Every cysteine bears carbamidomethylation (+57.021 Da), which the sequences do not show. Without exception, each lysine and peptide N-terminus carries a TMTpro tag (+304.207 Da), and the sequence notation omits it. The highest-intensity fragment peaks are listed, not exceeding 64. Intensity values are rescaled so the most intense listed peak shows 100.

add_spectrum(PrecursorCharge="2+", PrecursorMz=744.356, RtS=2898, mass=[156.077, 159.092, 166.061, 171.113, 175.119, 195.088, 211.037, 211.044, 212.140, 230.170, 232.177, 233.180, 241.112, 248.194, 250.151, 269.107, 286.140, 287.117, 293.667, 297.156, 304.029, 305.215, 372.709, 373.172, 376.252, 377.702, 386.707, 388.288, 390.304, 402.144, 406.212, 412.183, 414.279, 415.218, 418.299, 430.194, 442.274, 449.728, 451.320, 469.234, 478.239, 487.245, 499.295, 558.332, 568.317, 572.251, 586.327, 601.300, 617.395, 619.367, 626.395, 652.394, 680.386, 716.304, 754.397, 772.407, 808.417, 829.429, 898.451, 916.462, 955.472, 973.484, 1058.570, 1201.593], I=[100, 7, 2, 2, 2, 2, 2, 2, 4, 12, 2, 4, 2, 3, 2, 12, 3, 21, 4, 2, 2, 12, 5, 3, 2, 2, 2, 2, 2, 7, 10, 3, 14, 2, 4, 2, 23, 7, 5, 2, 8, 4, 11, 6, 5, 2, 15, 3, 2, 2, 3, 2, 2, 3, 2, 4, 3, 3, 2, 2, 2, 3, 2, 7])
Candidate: HGSWGSGLDMH
Conf.: 99%
Modifications: only the fixed ones | Calculated mass: 1486.6948 Da | Explained intensity: 77% | Precursor neutral mass: 1486.697 Da
Assignments: 156.077 [y1]; 442.274 [b1]; 287.117 [y2]; 586.327 [b3]; 414.279 [a1]; 305.215 [intact tag]; 269.107 [y2-H2O]; 499.295 [b2]; 406.212 [b5-H2O^2+]; 478.239 [b7-H2O^2+]; 159.092 [imm(W)]; 1201.593 [b9]; 402.144 [y3]; 449.728 [b6-H2O^2+]; 558.332 [a3]; 568.317 [b3-H2O]; 487.245 [b7^2+]; 772.407 [b4]; 286.140 [internal-GLD]; 601.300 [b9^2+]; 973.484 [b7]; 373.172 [internal-SGLD]; 829.429 [b5]; 716.304 [y7]; 572.251 [y5]; 171.113 [internal-GL]; 898.451 [b6-H2O]; 415.218 [b5^2+]; 955.472 [b7-H2O]; 754.397 [b4-H2O]; 916.462 [b6]

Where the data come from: The biological source of the sample is Rattus norvegicus. The sample: strain: Wistar (RjHan:WI), male; material: liver; fraction: 1. Proteolysis: trypsin. Data were collected with HCD fragmentation on Q Exactive HF.